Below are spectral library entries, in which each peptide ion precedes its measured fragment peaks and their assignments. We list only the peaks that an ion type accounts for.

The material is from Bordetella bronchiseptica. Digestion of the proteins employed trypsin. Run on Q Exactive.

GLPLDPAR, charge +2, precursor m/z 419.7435
143.118; 64.2 a2+
158.092; 21.6 y1-NH3+
175.119; 87.7 y1+
326.180; 15.3 y3-NH3+
343.209; 100.0 y3+
458.237; 21.4 y4+
571.320; 17.2 y5+
668.376; 21.8 y6+
Confidence: firm

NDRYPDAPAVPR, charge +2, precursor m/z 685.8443
112.087; 17.7 imm(R-NH3)
136.076; 49.7 imm(Y)
158.092; 22.6 y1-NH3+
175.119; 57.3 y1+
230.077; 12.8 b2+
240.134; 12.4 int(APA)
255.145; 39.5 y2-NH3+
272.172; 42.9 y2+
369.153; 27.6 b3-NH3+
386.177; 28.3 b3+
610.367; 100.0 y6+
761.318; 54.5 b6+
822.445; 40.0 y8+
985.506; 22.4 y9+
1071.523; 26.0 a10+
1099.519; 21.2 b10+
Confidence: firm